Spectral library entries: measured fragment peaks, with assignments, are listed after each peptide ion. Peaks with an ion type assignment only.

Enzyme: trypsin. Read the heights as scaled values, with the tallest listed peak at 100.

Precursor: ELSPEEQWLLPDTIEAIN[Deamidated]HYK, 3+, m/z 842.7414
m/z=159.093 | i=30 | assignment=imm(W)
m/z=215.138 | i=100 | assignment=a2+
m/z=243.131 | i=33 | assignment=b2+
m/z=296.122 | i=51 | assignment=internal SPE-H2O
m/z=312.158 | i=30 | assignment=b3-H2O+
m/z=314.135 | i=86 | assignment=internal SPE
m/z=356.143 | i=74 | assignment=internal PEE
m/z=427.221 | i=29 | assignment=b4+
m/z=444.186 | i=18 | assignment=internal EQW
m/z=447.233 | i=66 | assignment=y3+
m/z=556.257 | i=26 | assignment=b5+
m/z=562.268 | i=41 | assignment=y4+
m/z=627.295 | i=36 | assignment=internal PDTIEA
m/z=642.308 | i=21 | assignment=y11-H2O++
m/z=675.334 | i=19 | assignment=y5+
m/z=746.381 | i=60 | assignment=y6+
m/z=783.369 | i=62 | assignment=internal PEEQWL
m/z=795.360 | i=20 | assignment=b7-H2O+
m/z=875.435 | i=69 | assignment=y7+
m/z=981.415 | i=32 | assignment=b8-H2O+
m/z=988.519 | i=22 | assignment=y8+
m/z=999.428 | i=30 | assignment=b8+
m/z=1099.056 | i=18 | assignment=y18++
m/z=1283.630 | i=40 | assignment=y11-H2O+
m/z=1301.631 | i=52 | assignment=y11+
m/z=1414.727 | i=25 | assignment=y12+
Match confidence: 0.98